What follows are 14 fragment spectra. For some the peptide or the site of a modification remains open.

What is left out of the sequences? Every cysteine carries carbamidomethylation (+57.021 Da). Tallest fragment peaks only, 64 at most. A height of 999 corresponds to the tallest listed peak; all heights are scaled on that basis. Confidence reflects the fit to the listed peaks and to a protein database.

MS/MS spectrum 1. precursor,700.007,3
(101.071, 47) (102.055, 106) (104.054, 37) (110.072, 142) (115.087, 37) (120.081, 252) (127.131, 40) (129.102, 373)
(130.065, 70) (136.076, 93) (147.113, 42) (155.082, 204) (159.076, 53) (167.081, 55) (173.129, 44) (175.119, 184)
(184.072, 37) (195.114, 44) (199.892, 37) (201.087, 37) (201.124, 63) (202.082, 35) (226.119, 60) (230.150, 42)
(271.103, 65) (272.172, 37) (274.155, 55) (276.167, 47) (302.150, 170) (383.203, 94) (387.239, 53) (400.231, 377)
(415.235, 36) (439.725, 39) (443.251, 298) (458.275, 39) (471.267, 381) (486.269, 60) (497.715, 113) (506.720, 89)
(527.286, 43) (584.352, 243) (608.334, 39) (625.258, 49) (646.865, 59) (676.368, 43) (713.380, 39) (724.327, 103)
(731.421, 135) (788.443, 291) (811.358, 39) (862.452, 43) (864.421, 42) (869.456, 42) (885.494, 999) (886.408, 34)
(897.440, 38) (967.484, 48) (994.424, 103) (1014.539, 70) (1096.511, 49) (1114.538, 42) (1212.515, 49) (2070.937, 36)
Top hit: no reliable match

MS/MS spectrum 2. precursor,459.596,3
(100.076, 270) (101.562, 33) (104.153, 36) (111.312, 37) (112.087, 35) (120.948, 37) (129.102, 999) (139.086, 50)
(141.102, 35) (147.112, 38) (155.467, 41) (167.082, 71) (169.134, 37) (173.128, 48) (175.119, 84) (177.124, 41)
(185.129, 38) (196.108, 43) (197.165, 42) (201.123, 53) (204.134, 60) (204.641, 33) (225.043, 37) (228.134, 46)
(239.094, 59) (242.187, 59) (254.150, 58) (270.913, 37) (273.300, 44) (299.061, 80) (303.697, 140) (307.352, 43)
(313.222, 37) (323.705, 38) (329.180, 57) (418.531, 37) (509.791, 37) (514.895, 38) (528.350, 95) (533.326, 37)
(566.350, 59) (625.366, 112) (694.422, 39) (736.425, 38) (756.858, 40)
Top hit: not identified

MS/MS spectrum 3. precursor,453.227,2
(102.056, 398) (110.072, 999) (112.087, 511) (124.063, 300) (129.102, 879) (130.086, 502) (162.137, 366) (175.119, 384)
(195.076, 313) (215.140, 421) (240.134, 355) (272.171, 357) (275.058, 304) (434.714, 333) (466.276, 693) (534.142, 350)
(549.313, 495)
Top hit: unassigned

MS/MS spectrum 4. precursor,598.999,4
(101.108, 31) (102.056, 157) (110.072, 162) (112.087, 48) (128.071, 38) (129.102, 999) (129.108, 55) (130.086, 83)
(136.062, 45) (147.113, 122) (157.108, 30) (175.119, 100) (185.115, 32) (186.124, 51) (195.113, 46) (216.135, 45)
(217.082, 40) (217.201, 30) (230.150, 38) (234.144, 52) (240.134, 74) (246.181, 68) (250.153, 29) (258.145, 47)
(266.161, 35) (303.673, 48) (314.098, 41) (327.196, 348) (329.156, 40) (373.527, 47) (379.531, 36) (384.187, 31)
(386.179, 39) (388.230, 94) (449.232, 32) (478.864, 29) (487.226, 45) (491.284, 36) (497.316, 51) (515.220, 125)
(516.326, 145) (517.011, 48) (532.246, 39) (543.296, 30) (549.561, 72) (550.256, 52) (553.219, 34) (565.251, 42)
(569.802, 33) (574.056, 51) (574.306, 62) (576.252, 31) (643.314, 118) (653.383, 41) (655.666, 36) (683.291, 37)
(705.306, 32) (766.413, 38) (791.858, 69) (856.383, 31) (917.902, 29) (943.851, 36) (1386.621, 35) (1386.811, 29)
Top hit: no confident match

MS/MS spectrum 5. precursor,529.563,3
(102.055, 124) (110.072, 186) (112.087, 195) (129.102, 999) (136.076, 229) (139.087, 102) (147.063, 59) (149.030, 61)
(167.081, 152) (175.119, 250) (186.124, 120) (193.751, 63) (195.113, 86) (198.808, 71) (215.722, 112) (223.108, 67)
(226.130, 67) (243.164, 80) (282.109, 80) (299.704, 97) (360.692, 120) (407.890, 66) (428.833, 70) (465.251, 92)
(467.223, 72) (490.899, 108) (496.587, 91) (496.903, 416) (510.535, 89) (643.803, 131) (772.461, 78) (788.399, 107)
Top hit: no peptide assigned

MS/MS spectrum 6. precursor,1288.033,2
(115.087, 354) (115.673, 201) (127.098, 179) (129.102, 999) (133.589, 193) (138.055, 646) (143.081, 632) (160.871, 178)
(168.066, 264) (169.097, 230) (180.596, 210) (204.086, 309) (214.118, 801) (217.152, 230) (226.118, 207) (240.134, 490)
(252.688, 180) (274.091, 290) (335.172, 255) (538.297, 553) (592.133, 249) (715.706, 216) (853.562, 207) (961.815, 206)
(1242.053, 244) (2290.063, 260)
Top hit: unidentified

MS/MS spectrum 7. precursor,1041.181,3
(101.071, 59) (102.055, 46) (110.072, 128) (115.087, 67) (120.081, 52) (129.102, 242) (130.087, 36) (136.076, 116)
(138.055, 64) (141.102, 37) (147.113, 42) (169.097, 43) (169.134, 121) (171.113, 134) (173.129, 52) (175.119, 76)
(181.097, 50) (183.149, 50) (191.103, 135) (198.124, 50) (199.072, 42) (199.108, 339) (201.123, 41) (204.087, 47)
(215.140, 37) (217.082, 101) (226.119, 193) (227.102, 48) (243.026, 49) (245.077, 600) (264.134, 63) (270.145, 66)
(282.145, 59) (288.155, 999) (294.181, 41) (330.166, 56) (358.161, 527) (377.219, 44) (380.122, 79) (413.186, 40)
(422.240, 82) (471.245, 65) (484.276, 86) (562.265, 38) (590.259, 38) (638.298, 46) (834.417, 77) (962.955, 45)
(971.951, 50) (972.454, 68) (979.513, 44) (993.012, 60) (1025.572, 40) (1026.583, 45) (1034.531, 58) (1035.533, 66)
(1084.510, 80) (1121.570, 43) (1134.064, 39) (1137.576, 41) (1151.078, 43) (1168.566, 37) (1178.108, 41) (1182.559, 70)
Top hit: unassigned

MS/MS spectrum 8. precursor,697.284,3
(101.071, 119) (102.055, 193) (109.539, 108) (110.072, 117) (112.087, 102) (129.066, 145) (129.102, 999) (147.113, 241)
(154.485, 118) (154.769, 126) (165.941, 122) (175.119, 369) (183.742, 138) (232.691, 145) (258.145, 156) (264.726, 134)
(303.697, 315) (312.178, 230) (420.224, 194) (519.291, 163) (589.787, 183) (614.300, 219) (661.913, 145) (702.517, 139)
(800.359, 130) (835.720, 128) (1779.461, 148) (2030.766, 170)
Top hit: unidentified

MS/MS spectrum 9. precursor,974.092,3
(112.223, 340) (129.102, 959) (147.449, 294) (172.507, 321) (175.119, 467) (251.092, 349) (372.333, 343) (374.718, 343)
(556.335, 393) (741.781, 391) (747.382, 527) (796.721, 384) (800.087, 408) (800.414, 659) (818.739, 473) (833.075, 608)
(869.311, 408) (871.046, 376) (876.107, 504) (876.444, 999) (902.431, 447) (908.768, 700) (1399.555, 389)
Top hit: unidentified

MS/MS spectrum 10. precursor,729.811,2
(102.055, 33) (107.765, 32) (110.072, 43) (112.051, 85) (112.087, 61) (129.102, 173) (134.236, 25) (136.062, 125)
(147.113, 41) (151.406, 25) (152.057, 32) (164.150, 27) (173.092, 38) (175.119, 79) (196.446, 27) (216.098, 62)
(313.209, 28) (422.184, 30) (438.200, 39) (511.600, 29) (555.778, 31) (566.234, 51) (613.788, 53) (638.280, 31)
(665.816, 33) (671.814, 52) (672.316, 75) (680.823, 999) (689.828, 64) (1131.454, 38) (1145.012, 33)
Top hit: no reliable match

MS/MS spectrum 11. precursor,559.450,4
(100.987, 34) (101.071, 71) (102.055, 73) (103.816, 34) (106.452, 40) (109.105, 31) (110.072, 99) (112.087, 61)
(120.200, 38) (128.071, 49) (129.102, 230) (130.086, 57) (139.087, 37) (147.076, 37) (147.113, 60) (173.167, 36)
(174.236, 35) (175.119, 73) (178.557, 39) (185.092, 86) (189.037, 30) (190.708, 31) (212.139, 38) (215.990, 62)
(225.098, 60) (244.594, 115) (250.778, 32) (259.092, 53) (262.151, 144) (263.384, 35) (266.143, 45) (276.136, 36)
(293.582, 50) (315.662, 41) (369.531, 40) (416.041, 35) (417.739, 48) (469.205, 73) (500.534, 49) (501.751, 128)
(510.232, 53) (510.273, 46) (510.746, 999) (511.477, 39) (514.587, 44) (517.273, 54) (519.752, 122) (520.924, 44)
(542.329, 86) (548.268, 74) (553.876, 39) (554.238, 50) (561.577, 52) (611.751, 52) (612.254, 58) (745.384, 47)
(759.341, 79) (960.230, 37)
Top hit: unidentified

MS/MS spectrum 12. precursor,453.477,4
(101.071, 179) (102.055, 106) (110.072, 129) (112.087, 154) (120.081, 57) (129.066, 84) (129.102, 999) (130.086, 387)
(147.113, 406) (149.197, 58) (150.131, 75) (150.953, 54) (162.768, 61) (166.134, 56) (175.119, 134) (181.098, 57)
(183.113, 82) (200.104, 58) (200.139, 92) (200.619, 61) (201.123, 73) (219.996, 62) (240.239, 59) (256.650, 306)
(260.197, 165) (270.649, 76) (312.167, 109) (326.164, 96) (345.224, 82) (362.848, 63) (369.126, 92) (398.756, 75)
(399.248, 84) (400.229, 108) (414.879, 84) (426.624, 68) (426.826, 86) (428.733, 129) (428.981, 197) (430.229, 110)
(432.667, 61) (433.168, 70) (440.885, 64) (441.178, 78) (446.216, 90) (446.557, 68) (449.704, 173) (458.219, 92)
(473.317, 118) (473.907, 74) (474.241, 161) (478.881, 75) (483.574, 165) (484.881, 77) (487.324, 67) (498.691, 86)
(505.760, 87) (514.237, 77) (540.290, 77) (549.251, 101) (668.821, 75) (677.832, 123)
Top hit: unassigned

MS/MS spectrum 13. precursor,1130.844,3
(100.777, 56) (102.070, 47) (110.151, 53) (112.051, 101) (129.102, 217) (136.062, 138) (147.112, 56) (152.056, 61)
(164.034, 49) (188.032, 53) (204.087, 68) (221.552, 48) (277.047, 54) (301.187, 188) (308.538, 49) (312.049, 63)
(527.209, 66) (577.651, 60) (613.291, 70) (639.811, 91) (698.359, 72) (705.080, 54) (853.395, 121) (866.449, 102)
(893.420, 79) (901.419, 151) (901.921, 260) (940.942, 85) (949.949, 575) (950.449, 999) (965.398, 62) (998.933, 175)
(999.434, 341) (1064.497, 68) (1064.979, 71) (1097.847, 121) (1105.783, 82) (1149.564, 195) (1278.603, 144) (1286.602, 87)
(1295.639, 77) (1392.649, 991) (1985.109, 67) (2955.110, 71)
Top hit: unassigned

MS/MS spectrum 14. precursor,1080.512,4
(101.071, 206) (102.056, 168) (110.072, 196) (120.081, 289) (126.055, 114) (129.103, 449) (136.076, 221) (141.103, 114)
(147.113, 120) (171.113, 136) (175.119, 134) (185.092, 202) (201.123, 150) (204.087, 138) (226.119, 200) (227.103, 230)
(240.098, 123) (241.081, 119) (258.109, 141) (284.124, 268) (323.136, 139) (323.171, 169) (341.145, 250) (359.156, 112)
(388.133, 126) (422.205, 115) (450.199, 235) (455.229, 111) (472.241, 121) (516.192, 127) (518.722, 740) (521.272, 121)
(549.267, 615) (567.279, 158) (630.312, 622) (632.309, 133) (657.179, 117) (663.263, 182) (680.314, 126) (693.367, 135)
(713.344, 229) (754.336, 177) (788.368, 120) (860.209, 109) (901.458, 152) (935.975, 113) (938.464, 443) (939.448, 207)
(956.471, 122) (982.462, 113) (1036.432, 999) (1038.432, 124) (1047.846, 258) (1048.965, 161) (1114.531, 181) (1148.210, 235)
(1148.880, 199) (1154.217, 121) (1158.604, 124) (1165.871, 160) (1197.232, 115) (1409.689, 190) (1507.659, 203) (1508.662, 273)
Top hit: unknown

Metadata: The biological source of the sample is Homo sapiens. Urea lysis, reduction and alkylation, Lys-C/trypsin digestion, C18 desalting, TMT 6-plex labelling, IMAC phosphopeptide enrichment; nano-LC C18 90 min gradient, Q Exactive HF, top-10 data-dependent acquisition. Spectrometer: Q Exactive HF.